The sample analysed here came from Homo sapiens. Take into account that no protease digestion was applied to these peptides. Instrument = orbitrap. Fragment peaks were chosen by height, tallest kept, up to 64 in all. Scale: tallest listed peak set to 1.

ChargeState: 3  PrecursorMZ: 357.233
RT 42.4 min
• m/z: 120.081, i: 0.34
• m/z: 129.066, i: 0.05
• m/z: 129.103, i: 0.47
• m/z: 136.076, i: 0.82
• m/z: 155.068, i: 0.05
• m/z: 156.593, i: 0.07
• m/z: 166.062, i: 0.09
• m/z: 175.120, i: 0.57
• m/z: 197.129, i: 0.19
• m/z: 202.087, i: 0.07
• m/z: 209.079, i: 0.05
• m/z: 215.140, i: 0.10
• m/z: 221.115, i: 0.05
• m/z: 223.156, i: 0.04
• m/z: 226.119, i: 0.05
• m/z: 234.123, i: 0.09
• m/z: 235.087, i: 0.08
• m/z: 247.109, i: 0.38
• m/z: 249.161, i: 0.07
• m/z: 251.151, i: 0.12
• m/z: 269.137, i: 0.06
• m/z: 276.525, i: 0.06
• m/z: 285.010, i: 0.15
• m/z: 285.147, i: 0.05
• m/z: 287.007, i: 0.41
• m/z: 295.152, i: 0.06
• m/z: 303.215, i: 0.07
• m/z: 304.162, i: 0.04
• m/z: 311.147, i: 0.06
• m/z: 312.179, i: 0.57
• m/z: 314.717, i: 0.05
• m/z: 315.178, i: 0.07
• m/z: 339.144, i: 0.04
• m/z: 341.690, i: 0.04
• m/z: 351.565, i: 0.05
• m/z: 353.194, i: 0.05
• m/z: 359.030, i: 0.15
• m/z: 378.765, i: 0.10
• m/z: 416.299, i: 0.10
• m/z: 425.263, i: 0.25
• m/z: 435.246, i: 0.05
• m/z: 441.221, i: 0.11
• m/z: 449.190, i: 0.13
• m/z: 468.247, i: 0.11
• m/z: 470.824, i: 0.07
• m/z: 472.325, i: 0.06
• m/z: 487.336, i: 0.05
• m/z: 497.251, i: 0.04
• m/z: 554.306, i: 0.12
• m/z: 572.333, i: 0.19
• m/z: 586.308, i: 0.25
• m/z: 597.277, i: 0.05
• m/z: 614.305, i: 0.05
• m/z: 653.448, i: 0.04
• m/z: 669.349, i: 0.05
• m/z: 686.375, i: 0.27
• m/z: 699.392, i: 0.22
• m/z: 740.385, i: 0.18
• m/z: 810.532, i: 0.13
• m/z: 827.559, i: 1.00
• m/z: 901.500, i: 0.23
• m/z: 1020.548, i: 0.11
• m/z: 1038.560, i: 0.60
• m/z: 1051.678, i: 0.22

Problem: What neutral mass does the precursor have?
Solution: It is 1068.677 Da, since (m/z − 1.00728) × 3 gives that value.

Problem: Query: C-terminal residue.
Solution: R, that is, arginine.

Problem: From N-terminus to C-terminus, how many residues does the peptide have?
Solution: Length: 9 residues.

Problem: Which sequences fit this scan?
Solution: EIAKRLALR
Certainty: very strong

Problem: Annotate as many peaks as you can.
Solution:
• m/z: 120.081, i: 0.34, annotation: none
• m/z: 129.066, i: 0.05, annotation: none
• m/z: 129.103, i: 0.47, annotation: none
• m/z: 136.076, i: 0.82, annotation: none
• m/z: 155.068, i: 0.05, annotation: none
• m/z: 156.593, i: 0.07, annotation: none
• m/z: 166.062, i: 0.09, annotation: none
• m/z: 175.120, i: 0.57, annotation: y1+
• m/z: 197.129, i: 0.19, annotation: none
• m/z: 202.087, i: 0.07, annotation: none
• m/z: 209.079, i: 0.05, annotation: none
• m/z: 215.140, i: 0.10, annotation: a2+
• m/z: 221.115, i: 0.05, annotation: none
• m/z: 223.156, i: 0.04, annotation: none
• m/z: 226.119, i: 0.05, annotation: none
• m/z: 234.123, i: 0.09, annotation: none
• m/z: 235.087, i: 0.08, annotation: none
• m/z: 247.109, i: 0.38, annotation: none
• m/z: 249.161, i: 0.07, annotation: none
• m/z: 251.151, i: 0.12, annotation: none
• m/z: 269.137, i: 0.06, annotation: none
• m/z: 276.525, i: 0.06, annotation: y7+++
• m/z: 285.010, i: 0.15, annotation: none
• m/z: 285.147, i: 0.05, annotation: none
• m/z: 287.007, i: 0.41, annotation: none
• m/z: 295.152, i: 0.06, annotation: none
• m/z: 303.215, i: 0.07, annotation: none
• m/z: 304.162, i: 0.04, annotation: none
• m/z: 311.147, i: 0.06, annotation: none
• m/z: 312.179, i: 0.57, annotation: none
• m/z: 314.717, i: 0.05, annotation: y5++
• m/z: 315.178, i: 0.07, annotation: none
• m/z: 339.144, i: 0.04, annotation: none
• m/z: 341.690, i: 0.04, annotation: none
• m/z: 351.565, i: 0.05, annotation: none
• m/z: 353.194, i: 0.05, annotation: none
• m/z: 359.030, i: 0.15, annotation: none
• m/z: 378.765, i: 0.10, annotation: y6++
• m/z: 416.299, i: 0.10, annotation: none
• m/z: 425.263, i: 0.25, annotation: none
• m/z: 435.246, i: 0.05, annotation: none
• m/z: 441.221, i: 0.11, annotation: none
• m/z: 449.190, i: 0.13, annotation: none
• m/z: 468.247, i: 0.11, annotation: none
• m/z: 470.824, i: 0.07, annotation: y8++
• m/z: 472.325, i: 0.06, annotation: y4+
• m/z: 487.336, i: 0.05, annotation: none
• m/z: 497.251, i: 0.04, annotation: none
• m/z: 554.306, i: 0.12, annotation: none
• m/z: 572.333, i: 0.19, annotation: none
• m/z: 586.308, i: 0.25, annotation: none
• m/z: 597.277, i: 0.05, annotation: none
• m/z: 614.305, i: 0.05, annotation: none
• m/z: 653.448, i: 0.04, annotation: none
• m/z: 669.349, i: 0.05, annotation: none
• m/z: 686.375, i: 0.27, annotation: none
• m/z: 699.392, i: 0.22, annotation: none
• m/z: 740.385, i: 0.18, annotation: none
• m/z: 810.532, i: 0.13, annotation: y7-NH3+
• m/z: 827.559, i: 1.00, annotation: y7+
• m/z: 901.500, i: 0.23, annotation: none
• m/z: 1020.548, i: 0.11, annotation: none
• m/z: 1038.560, i: 0.60, annotation: none
• m/z: 1051.678, i: 0.22, annotation: none